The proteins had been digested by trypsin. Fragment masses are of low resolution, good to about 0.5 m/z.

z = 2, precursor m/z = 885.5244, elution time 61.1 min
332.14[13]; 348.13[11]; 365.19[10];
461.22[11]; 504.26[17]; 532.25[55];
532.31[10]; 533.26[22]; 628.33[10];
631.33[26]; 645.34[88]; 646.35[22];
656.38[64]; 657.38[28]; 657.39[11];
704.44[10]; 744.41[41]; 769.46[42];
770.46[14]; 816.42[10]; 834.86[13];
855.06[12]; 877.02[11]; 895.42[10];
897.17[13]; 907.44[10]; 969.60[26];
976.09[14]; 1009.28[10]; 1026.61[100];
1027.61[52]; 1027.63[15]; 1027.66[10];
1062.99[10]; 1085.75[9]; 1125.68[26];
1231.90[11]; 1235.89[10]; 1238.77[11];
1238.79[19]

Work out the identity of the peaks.
656.38: y6; 769.46: y7 +L; 969.60: y9 +SI; 1026.61: y10 +G; 1125.68: y11 +V; 1238.79: y12 +I; 348.13: b3 +LSM(+15.99); 461.22: b4 +L; 532.25: b5 +A; 645.34: b6 +I; 744.41: b7 +V; 628.33: b6-NH3; 504.26: a5; 646.35: b6 isotope; 657.38: y6 isotope; 770.46: y7 isotope; 1027.61: y10 isotope

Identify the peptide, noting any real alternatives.
LSM(+15.99)LAIVGSILPELLGK - 99%

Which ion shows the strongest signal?
That's y10 at m/z 1026.61, in other words the last 10 residues (GSILPELLGK), charge 1+.

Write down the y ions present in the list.
y6, y7, y9, y10, y11 and y12.

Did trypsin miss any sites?
No site was missed.

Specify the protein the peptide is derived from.
Chloroplast light-harvesting complex I protein (Lhca5, A8HPC6), residues 801 to 817.